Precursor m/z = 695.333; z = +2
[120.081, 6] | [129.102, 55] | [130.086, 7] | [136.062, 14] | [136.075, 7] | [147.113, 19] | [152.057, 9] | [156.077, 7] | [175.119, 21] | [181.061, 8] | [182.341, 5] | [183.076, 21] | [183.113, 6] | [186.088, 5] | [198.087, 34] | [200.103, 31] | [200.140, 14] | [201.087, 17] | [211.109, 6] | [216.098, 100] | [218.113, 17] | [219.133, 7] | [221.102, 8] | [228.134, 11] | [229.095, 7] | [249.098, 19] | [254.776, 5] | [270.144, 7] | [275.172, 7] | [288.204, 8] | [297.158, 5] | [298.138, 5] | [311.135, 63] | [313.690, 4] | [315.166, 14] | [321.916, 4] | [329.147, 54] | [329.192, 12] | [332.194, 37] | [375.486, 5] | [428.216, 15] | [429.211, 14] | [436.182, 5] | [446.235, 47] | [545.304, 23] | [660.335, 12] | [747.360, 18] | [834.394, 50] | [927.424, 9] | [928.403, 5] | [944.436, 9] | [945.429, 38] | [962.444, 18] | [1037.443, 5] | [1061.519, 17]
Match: [+42.0106]-ASQVQSSDVNGGAK
ID confidence: secure, 99%
Modifications: acetylation on the N-terminus | Chemical formula: C55H92N18O24 | Calculated monoisotopic mass: 1388.6532 Da | Matched intensity: 75% | Backbone bonds with an ion: 11 of 13 | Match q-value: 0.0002
Marked peaks:
* 129.102 = y1-H2O
* 130.086 = y1-NH3
* 147.113 = y1
* 183.076 = b2-H2O
* 186.088 = internal-GGA
* 198.087 = internal-SQ-H2O
* 200.140 = y2-H2O
* 201.087 = b2
* 216.098 = internal-SQ
* 228.134 = internal-QV
* 229.095 = internal-NGG
* 275.172 = y3
* 311.135 = b3-H2O
* 315.166 = y4-NH3
* 329.147 = b3
* 332.194 = y4
* 428.216 = b4
* 429.211 = y5-NH3
* 446.235 = y5
* 545.304 = y6
* 660.335 = y7
* 747.360 = y8
* 834.394 = y9
* 927.424 = b9-NH3
* 944.436 = b9
* 945.429 = y10-NH3
* 962.444 = y10
* 1061.519 = y11

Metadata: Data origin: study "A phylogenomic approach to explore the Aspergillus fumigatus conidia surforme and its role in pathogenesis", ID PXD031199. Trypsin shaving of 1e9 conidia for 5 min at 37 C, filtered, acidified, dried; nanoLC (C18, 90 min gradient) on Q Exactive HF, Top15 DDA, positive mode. Recorded for this sample: material: conidial surface peptides (trypsin shaving); medium: potato dextrose agar. Digestion of the proteins employed trypsin. Instrument: Q Exactive HF.